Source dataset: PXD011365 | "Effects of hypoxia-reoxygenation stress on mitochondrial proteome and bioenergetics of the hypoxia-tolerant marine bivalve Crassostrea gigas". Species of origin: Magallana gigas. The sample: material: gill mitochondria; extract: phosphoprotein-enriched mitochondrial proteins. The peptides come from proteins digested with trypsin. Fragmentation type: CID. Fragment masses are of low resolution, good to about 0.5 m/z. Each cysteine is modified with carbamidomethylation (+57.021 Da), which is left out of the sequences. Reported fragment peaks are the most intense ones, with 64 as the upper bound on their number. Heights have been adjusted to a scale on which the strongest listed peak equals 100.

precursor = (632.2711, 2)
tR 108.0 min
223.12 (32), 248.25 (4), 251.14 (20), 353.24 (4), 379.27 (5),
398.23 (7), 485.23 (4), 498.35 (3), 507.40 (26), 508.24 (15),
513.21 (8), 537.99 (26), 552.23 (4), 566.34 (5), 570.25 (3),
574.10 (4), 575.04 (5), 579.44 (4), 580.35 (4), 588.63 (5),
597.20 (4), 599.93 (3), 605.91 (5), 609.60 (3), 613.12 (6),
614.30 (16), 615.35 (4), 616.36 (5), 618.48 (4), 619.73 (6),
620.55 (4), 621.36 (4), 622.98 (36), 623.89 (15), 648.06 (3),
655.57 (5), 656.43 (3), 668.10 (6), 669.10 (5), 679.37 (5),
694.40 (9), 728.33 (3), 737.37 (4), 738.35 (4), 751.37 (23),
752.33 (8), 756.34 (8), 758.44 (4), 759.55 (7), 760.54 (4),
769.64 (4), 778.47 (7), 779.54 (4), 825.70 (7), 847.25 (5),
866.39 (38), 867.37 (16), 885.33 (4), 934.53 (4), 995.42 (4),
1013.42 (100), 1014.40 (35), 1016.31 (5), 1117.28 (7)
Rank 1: SYFDGWEMTK
Conf.: 99%
Modifications: none
Chemical formula: C58H78N12O18S
Theoretical neutral mass: 1262.5278 Da
Intensity explained: 63%
Protein: Complement component 1 Q subcomponent-binding protein, mitochondrial (A0A8W8MZ25)
Location: 88-97
Protein's organism: Magallana gigas
Observed mass: 1262.528 Da
Interpreted peaks:
1013.42,y8
866.39,y7
622.98,parent-H2O++
1014.40,y8 13C
223.12,a2
507.40,y8++
751.37,y6
251.14,b2
508.24,y4
694.40,y5
513.21,b4
752.33,y6 13C
756.34,b6
398.23,b3
379.27,y3
1016.31,b8
738.35,b6-H2O
552.23,b5-H2O
885.33,b7
248.25,y2
485.23,a4
995.42,y8-H2O
728.33,a6
570.25,b5